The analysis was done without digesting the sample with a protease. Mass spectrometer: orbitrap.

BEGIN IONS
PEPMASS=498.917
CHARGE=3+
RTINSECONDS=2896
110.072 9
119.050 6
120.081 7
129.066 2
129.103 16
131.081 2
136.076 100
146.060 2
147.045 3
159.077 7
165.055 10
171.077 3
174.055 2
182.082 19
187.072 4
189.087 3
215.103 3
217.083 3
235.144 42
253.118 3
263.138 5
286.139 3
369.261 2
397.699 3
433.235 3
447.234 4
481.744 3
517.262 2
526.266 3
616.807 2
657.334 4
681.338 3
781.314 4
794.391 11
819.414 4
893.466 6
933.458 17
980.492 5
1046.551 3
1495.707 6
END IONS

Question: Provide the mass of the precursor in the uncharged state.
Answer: 1493.729 Da, obtained as 3 × (m/z − 1.00728).

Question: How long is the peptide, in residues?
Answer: It has 13 residues.

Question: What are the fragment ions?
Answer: y1 182.082, y2 253.118, y7 819.414, y8 933.458, y9 1046.551, y11²⁺ 616.807, b2 263.138, b12²⁺ 657.334, a2 235.144, int. SA-CO 131.081, int. SA 159.077, int. DA 187.072, int. VD 215.103, int. VDA 286.139, immonium H 110.072, immonium Y 136.076

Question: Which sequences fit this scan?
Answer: YVDAINSRHVSAY (99%)